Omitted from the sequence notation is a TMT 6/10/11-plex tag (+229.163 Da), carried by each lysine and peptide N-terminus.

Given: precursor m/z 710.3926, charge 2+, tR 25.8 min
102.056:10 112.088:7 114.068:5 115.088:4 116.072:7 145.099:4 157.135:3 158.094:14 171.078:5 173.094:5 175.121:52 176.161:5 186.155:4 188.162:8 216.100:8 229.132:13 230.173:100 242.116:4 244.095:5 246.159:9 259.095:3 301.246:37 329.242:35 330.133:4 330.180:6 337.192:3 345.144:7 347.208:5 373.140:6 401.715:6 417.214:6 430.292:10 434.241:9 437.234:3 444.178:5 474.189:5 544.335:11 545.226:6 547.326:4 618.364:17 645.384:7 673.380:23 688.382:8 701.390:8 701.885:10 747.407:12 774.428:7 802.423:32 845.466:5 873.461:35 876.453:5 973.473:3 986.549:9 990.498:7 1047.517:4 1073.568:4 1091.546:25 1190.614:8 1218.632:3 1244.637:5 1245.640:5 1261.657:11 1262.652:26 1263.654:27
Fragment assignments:
- 175.121: y1
- 246.159: y2
- 347.208: y3
- 434.241: y4
- 547.326: y5
- 618.364: y6
- 747.407: y7
- 876.453: y8
- 990.498: y9
- 1091.546: y10
- 329.242: b1
- 430.292: b2
- 544.335: b3
- 673.380: b4
- 802.423: b5
- 873.461: b6
- 986.549: b7
- 158.094: y1-NH3
- 229.132: y2-NH3
- 330.180: y3-NH3
- 417.214: y4-NH3
- 973.473: y9-NH3
- 301.246: a1
- 645.384: a4
- 774.428: a5
- 845.466: a6
- 701.390: parent-H2O^2
- 701.885: parent-NH3^2
- 145.099: internal TA-CO
- 173.094: internal TA
- 216.100: internal TN
- 244.095: internal NE
- 259.095: internal EE
- 330.133: internal EEA
- 345.144: internal TNE
- 373.140: internal NEE
- 444.178: internal NEEA
- 474.189: internal TNEE
- 102.056: imm E
- 112.088: imm R-NH3
- 230.173: intact tag
Sequence: VTNEEAISTAR
ID confidence: secure
Elemental formula: C56[13C]4H103N16[15N]O22
Calculated monoisotopic mass: 1418.7568 Da
Error: +9.7 ppm
Explained intensity: 78%
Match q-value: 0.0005
Order not fixed by the main ion series: none

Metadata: The sample was digested using trypsin. MS2 fragmentation method: HCD.